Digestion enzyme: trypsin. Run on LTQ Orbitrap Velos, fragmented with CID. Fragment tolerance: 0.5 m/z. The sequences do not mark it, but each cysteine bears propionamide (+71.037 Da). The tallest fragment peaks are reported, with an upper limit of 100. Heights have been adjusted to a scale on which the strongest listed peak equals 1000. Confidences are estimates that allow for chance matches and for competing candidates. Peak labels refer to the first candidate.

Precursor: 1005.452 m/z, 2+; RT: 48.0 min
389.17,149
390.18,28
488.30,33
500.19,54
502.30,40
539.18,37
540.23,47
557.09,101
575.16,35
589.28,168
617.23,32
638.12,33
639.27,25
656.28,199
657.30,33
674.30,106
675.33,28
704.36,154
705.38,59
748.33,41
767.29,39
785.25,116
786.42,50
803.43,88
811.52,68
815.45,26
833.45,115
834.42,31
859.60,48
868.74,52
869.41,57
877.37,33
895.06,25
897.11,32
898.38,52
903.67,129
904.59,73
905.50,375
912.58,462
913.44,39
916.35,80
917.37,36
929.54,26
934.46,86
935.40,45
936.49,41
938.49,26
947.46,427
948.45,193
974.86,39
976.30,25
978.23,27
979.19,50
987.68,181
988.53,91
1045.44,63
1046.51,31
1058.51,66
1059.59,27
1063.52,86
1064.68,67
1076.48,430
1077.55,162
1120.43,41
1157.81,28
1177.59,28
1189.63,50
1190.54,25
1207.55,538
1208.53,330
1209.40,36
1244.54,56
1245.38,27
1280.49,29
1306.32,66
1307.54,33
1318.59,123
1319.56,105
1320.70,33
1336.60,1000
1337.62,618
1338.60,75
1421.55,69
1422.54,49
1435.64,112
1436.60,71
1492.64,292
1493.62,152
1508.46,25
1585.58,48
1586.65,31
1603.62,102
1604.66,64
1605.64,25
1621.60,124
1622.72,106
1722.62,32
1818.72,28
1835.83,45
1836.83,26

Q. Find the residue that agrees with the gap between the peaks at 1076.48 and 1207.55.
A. Taking the difference yields 131.07, in agreement with methionine (M), residue mass 131.04.

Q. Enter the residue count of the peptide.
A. Its length is 18 residues.

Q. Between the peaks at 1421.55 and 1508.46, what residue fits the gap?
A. The gap amounts to 86.91; the matching residue is serine (S) at residue mass 87.03.

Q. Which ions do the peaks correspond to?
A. [(502.30, "y4"), (589.28, "y5"), (704.36, "y6"), (833.45, "y7"), (947.46, "y8"), (1076.48, "y9"), (1207.55, "y10"), (1336.60, "y11"), (1435.64, "y12"), (1492.64, "y13"), (912.58, "y16²⁺"), (575.16, "b6"), (674.30, "b7"), (803.43, "b8"), (934.46, "b9"), (1063.52, "b10"), (1421.55, "b13"), (1508.46, "b14"), (1621.60, "b15"), (1722.62, "b16"), (1835.83, "b17"), (815.45, "y7-H2O"), (1058.51, "y9-H2O"), (1318.59, "y11-H2O"), (500.19, "b5-H2O"), (557.09, "b6-H2O"), (656.28, "b7-H2O"), (785.25, "b8-H2O"), (916.35, "b9-H2O"), (1045.44, "b10-H2O"), (1603.62, "b15-H2O"), (1818.72, "b17-NH3"), (389.17, "b4 or y3"), (657.30, "b7-H2O M+1"), (675.33, "b7 M+1"), (705.38, "y6 M+1"), (786.42, "b8-H2O M+1"), (834.42, "y7 M+1"), (917.37, "b9-H2O M+1"), (935.40, "b9 M+1"), (948.45, "y8 M+1"), (1046.51, "b10-H2O M+1"), (1059.59, "y9-H2O M+1"), (1064.68, "b10 M+1"), (1077.55, "y9 M+1"), (1208.53, "y10 M+1"), (1337.62, "y11 M+1"), (1422.54, "b13 M+1"), (1436.60, "y12 M+1"), (1493.62, "y13 M+1"), (1622.72, "b15 M+1"), (1836.83, "b17 M+1")]

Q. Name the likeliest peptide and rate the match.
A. {"SVSDEGVEMENEDSLTLR": "99%"}

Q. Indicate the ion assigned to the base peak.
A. At m/z 1336.60 the ion is y11, which denotes the last 11 residues (EMENEDSLTLR), charge 1+.